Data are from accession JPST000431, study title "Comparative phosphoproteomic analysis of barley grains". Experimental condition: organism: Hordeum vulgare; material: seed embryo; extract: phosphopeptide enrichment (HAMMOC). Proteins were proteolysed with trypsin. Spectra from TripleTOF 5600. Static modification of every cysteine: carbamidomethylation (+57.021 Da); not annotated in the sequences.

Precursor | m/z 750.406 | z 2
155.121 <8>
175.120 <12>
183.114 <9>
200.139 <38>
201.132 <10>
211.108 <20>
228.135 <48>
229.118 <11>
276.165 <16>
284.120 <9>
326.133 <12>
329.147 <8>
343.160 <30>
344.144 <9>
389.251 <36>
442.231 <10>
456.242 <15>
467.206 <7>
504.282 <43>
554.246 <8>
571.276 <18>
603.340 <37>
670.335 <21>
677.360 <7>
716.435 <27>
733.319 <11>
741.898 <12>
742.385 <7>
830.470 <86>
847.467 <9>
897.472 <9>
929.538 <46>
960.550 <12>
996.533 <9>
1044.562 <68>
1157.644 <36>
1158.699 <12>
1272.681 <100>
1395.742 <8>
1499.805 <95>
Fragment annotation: y1 175.120; y2 276.165; y3 389.251; y4 504.282; y5 603.340; y6 716.435; y7 830.470; y8 929.538; y9 1044.562; y10 1157.644; y11 1272.681; b2 228.135; b3 343.160; b4 456.242; b5 571.276; b6 670.335; b8 897.472; b9 996.533; b2-NH3 211.108; b3-NH3 326.133; b5-NH3 554.246; a2 200.139; parent-NH3++ 741.898; parent 1499.805; int LD 229.118; int DVN 329.147; int DLD 344.144; int LDVN 442.231
Putative IDs:
  NLDLDVNLVN[+0.9840]ITR, 0.99
Modified residues: deamidation on N10
Molecular formula: C64H110N18O23
Monoisotopic mass: 1498.7991 Da
Explained intensity: 89%
Cleavages seen: 11 of 12
Neutral mass: 1498.797 Da
Residues the ladder does not order: N1-L2